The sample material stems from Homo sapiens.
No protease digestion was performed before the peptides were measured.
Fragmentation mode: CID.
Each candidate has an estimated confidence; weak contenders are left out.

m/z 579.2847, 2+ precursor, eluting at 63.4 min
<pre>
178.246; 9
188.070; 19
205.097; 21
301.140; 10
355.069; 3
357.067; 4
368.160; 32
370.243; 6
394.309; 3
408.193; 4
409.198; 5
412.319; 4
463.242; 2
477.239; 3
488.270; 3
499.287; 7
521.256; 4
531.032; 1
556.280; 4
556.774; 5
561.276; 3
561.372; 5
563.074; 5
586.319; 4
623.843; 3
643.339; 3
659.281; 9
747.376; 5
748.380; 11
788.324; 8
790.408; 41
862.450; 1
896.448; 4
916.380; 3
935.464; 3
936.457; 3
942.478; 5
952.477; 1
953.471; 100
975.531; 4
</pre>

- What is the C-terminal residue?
  W (tryptophan).

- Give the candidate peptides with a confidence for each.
  KLQESGFYW
Match confidence: 99%

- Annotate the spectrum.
  - 953.471: b8
- 790.408: b7
- 368.160: y2
- 205.097: y1
- 659.281: y5
- 788.324: y6
- 499.287: b4
- 370.243: b3
- 586.319: b5
- 916.380: y7
- 643.339: b6
- 477.239: b8++
- 935.464: b8-H2O

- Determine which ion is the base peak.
  mz=953.471; ion=b8; description=the first 8 residues (KLQESGFY), charge 1+

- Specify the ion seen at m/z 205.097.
  The annotation at m/z 205.097 is y1, which stands for the last residue (W), charge 1+.

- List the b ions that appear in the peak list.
  b3, b4, b5, b6, b7 and b8.

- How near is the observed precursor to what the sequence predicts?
  Error -0.4 ppm vs. calculated m/z 579.2849.